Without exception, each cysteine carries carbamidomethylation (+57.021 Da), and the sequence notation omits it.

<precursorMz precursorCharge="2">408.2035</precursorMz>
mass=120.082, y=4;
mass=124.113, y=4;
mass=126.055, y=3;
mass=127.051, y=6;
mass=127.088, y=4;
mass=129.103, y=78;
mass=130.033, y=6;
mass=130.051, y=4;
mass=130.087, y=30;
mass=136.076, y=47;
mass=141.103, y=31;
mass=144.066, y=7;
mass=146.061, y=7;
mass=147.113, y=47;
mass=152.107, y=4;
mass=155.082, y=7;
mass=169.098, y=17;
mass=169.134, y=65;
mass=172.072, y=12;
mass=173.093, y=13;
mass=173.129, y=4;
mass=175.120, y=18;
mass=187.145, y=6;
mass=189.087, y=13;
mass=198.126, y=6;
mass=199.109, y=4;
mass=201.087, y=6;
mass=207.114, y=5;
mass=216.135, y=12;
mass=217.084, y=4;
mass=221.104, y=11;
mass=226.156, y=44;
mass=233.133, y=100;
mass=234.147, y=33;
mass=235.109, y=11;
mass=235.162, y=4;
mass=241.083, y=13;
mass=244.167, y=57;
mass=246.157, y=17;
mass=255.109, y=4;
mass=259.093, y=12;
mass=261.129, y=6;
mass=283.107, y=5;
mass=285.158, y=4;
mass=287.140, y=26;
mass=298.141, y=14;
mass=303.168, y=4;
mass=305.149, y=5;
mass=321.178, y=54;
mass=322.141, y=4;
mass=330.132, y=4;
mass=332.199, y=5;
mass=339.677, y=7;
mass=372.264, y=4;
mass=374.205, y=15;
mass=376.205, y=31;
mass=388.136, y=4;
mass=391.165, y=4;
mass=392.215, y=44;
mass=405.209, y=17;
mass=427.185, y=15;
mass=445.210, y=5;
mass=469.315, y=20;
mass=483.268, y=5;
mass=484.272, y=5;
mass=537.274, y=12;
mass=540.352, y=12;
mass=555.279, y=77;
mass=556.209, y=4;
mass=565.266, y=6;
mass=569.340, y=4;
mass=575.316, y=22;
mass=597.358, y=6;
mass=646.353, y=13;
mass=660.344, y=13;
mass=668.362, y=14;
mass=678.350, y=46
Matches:
- M(+15.99)LYASSK (prob. 0.50)
- M(+15.99)IYASSK (prob. 0.50)
Measured neutral mass: 814.392 Da
Ions assigned for the first candidate: 233.133 (a2), 129.103 (y1-H2O), 555.279 (y5), 321.178 (y3), 147.113 (y1), 136.076 (imm(Y)), 392.215 (y4), 234.147 (y2), 376.205 (p-CH4SO++), 130.087 (y1-NH3), 374.205 (y4-H2O), 668.362 (y6), 216.135 (y2-H2O), 537.274 (y5-H2O), 261.129 (b2), 303.168 (y3-H2O), 322.141 (internal YAS)

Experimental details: The biological source of the sample is Arabidopsis thaliana. Digestion: trypsin. The instrument used was Q Exactive.